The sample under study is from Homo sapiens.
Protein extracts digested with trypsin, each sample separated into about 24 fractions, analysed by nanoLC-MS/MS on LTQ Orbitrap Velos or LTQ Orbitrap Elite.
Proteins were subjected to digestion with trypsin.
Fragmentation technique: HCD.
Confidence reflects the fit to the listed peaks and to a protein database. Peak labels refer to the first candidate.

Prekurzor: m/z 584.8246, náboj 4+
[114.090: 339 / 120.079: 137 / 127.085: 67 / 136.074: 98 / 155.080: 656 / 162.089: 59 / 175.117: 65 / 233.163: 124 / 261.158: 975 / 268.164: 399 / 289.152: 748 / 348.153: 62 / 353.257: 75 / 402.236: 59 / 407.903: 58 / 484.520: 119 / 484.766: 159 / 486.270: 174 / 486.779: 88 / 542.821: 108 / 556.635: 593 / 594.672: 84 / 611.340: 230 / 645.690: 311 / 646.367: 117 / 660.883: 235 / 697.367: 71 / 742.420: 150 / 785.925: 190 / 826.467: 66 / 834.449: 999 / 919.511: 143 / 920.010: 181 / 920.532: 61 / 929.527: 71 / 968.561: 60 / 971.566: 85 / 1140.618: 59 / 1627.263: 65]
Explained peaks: 114.090 is a1, 120.079 is imm(F), 127.085 is PG-CO internal, 136.074 is imm(Y), 155.080 is PG internal, 175.117 is y1, 261.158 is a2, 268.164 is LPG internal, 289.152 is b2, 348.153 is PSY internal, 402.236 is b3, 407.903 is y10+++, 484.520 is y17++++, 486.270 is y8++, 542.821 is y9++, 556.635 is y14+++, 611.340 is y10++, 645.690 is y17+++, 660.883 is y11++, 697.367 is PSYVHI internal, 742.420 is y12++, 785.925 is y13++, 834.449 is y14++, 919.511 is y16++, 920.010 is y16++ M+1
Best candidate: (ac)-VFLPGLPSYVHIPSYRPPVR
ID confidence: 0.99
Modified residues: acetylation on the N-terminus
Precursor mass error: -6.3 ppm
Bonds covered: 11 of 19
Protein's organism: Homo sapiens